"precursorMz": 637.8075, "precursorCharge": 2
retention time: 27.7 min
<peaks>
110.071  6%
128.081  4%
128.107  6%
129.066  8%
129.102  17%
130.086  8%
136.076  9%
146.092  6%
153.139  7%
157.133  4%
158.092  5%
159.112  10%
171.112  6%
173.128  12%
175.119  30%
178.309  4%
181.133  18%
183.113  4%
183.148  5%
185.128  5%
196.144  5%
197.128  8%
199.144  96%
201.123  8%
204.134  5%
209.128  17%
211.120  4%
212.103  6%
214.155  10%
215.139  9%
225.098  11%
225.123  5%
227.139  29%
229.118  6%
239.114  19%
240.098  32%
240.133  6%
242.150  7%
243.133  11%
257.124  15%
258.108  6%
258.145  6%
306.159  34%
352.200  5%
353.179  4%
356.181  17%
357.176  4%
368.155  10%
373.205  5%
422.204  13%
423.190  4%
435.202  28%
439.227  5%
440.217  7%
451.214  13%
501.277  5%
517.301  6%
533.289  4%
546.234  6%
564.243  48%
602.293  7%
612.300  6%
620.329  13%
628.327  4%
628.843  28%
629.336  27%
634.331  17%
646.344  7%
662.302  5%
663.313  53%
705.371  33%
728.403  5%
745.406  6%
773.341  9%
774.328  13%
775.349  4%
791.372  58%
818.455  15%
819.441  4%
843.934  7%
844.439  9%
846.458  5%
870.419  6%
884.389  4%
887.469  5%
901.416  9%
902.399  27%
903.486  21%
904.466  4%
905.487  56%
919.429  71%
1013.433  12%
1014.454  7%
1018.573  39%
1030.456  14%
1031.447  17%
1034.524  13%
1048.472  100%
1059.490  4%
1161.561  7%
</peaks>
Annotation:
175.119	y1+ +R
306.159	y2+ +M
435.202	y3+ +E
564.243	y4+ +E
663.313	y5+ +V
791.372	y6+ +Q
919.429	y7+ +Q
1048.472	y8+ +E
1161.561	y9+ +L
227.139	b2+ +[+42.0106]-AL
356.181	b3+ +E
612.300	b5+ +QQ
158.092	y1-NH3+
546.234	y4-H2O+
901.416	y7-H2O+
902.399	y7-NH3+
451.214	y7-H2O++
1030.456	y8-H2O+
1031.447	y8-NH3+
209.128	b2-H2O+
199.144	a2+
201.123	int. VE-CO
215.139	int. LE-CO
225.123	int. LE-H2O
229.118	int. VE
240.098	int. EQ-H2O
243.133	int. LE
257.124	int. QQ
258.108	int. EQ
357.176	int. QVE
Peptide call: [+42.0106]-ALEQQVEEMR [highly likely]
Theoretical neutral mass: 1273.5973 Da
Precursor error: +2.5 ppm
Backbone bonds with an ion: 9 of 9
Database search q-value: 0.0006
Protein: Myosin-10 (Myh10, Q61879)
Residues: 1536-1545
Taxon: Mus musculus

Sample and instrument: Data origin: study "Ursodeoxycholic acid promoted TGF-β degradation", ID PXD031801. Origin (species): Mus musculus. enzyme=trypsin. Fragmentation by HCD; spectra measured on Orbitrap Fusion Lumos.